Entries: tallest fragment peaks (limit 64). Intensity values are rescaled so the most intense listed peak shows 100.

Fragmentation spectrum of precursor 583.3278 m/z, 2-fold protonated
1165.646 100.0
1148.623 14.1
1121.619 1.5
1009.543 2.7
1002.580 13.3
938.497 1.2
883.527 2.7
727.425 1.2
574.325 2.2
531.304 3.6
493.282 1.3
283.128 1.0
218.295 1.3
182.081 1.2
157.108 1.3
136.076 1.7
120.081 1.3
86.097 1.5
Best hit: RAFGVPVRTY (prob. 0.90)
Modified residues: none
Monoisotopic mass: 1164.6404 Da
Backbone bonds with an ion: 5 of 9
Protein: Cyclin-dependent kinase 2 (CDK2, P24941)
Protein's organism: Homo sapiens
Precursor neutral mass: 1164.641 Da
What each peak is: imm(F) (120.081); imm(Y) (136.076); y1 (182.081); y2 (283.128); b5 (531.304); precursor-H2O++ (574.325); b7 (727.425); b8 (883.527); y9 (1009.543); precursor (1165.646)

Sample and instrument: The biological material was derived from Homo sapiens. Conditions of this sample: extract: MHC class I immunoprecipitated peptides. Note that the peptides were measured with no protease digestion. The mass spectrometer was orbitrap.